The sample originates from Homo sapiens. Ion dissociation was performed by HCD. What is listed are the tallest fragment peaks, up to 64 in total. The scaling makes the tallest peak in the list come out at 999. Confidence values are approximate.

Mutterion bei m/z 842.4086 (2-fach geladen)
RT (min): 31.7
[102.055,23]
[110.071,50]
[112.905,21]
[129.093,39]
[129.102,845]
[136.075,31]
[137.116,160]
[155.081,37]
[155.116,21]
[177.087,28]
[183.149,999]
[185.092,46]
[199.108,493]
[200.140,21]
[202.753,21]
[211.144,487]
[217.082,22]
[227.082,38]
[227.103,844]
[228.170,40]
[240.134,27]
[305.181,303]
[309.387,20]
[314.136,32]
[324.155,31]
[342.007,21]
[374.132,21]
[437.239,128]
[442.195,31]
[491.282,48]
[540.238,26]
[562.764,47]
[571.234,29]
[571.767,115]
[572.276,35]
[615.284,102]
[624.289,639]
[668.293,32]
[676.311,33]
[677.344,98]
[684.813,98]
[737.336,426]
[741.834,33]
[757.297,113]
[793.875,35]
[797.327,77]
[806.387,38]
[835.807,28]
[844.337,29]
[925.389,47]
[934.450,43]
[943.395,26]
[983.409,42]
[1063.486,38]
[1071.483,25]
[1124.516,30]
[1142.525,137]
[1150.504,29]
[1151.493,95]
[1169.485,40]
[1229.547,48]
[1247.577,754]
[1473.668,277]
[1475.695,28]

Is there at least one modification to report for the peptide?
The answer is no.

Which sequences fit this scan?
1) PLPEPSEQEGESVKAS (99%)

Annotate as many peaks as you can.
102.055 = immonium E, 177.087 = y2, 183.149 = a2, 185.092 = int(PS), 199.108 = int(PE-CO), 200.140 = int(KA), 211.144 = b2, 217.082 = int(SE), 227.103 = int(PE), 228.170 = int(VK), 305.181 = y3, 314.136 = int(EPS), 324.155 = int(PEP), 437.239 = b4, 442.195 = int(PSEQ), 491.282 = y5, 571.234 = int(PSEQE), 615.284 = y12-H2O(2+), 624.289 = y12(2+), 677.344 = y7, 737.336 = y14(2+), 793.875 = y15(2+), 806.387 = y8, 934.450 = y9, 1063.486 = y10, 1247.577 = y12, 1473.668 = y14

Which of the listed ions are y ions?
y2, y3, y5, y7, y8, y9, y10, y12, y14 and y15.